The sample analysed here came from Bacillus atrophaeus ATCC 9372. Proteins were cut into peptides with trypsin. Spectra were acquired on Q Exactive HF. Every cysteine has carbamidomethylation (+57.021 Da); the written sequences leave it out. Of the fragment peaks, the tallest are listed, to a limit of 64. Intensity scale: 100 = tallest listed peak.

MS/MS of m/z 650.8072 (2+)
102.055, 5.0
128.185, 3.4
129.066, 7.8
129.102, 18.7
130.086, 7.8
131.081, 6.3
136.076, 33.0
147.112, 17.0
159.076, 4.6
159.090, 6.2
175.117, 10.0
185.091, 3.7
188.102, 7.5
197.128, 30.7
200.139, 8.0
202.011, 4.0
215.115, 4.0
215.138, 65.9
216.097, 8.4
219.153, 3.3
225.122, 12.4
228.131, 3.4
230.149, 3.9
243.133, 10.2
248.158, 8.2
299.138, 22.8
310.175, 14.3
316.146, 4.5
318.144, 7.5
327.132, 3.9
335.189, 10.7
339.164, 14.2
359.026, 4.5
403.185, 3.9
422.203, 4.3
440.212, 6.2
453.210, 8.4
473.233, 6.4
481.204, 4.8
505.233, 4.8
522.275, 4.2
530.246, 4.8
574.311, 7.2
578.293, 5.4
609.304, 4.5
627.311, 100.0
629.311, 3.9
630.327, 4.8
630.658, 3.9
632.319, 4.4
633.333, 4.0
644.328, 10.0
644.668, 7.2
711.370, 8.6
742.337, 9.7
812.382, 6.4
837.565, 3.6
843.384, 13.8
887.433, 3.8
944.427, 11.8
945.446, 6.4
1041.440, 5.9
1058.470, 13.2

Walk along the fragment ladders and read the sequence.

The precursor sits at m/z 650.8072 with charge 2+, so the neutral mass is 1299.600 Da.

From the C-terminus, the y series, with water plus one proton (19.018) as its origin:
y1 147.112: +128.094 = K
y2 310.175: +163.063 = Y
y3 473.233: +163.058 = Y
y5 627.311: +154.078 = a gap consistent with G + P
y6 742.337: +115.026 = D
y7 843.384: +101.047 = T
y8 944.427: +101.043 = T
y9 1058.470: +114.043 = N
What is left from the last y ion to MH+: 242.14 = a gap consistent with E + L/I, or K + N

Partial sequence: [242.14]NTTD[154.078]YYK.

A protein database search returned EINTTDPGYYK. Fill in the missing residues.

- EI: calculated 242.127, observed 242.14
- PG: calculated 154.074, observed 154.078
The whole peptide comes to 1299.598 Da, against 1299.600 measured.

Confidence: firm
Matched peaks:
102.055: a1
129.102: y1-18
130.086: y1-17
136.076: imm Y
147.112: y1
188.102: int. NT-28
200.139: int. IN-28
215.138: a2
216.097: int. NT
225.122: b2-18
228.131: int. IN
243.133: b2
299.138: int. YY-28
310.175: y2
318.144: int. PGY
327.132: int. YY
339.164: b3-18
440.212: b4-18
473.233: y3
481.204: int. PGYY
627.311: y5
742.337: y6
843.384: y7
944.427: y8
1041.440: y9-17
1058.470: y9